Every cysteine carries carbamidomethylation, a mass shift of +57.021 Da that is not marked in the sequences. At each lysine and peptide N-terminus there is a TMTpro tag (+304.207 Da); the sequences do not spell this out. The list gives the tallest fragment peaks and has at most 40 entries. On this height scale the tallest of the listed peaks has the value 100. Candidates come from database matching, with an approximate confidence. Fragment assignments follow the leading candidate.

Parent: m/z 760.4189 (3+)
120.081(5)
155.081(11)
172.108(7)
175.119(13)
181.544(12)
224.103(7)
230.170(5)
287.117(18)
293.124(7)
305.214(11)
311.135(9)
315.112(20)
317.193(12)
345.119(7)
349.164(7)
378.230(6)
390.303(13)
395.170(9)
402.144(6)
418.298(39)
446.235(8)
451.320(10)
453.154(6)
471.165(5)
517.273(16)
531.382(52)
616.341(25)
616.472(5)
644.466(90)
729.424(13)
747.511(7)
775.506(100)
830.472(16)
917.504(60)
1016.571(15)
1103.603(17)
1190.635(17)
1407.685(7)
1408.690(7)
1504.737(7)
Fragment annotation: 175.119 [y1]; 317.193 [y3]; 446.235 [y4]; 517.273 [y5]; 616.341 [y6]; 729.424 [y7]; 830.472 [y8]; 917.504 [y9]; 1016.571 [y10]; 1103.603 [y11]; 1190.635 [y12]; 1407.685 [y14]; 1504.737 [y15]; 418.298 [b1]; 531.382 [b2]; 644.466 [b3]; 775.506 [b4]; 390.303 [a1]; 616.472 [a3]; 747.511 [a4]; 155.081 [internal PG]; 315.112 [internal PGC]; 402.144 [internal PGCS]; 305.214 [intact tag]; 1408.690 [y14 isotope]
Ranked matches:
* IILMPGCSSVSTLVAEAAR 99%
Mods: only the fixed ones | Molecular formula: C92[13C]7H172N24[15N]2O30S2 | Backbone bonds with an ion: 16 of 18 | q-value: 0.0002 | From protein: Gamma-aminobutyric acid type B receptor subunit 1 (Gabbr1, Q9WV18) | Protein positions: 239-257 | Species: Mus musculus | Stretches of unproven order: G6-C7

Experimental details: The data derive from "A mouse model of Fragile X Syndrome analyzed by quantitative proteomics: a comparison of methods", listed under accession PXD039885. Sample species: Mus musculus. The sample: material: cerebellum; tmt mix: wild type and Fmr1 knockout. Digest: trypsin. Acquired on Orbitrap Eclipse with HCD.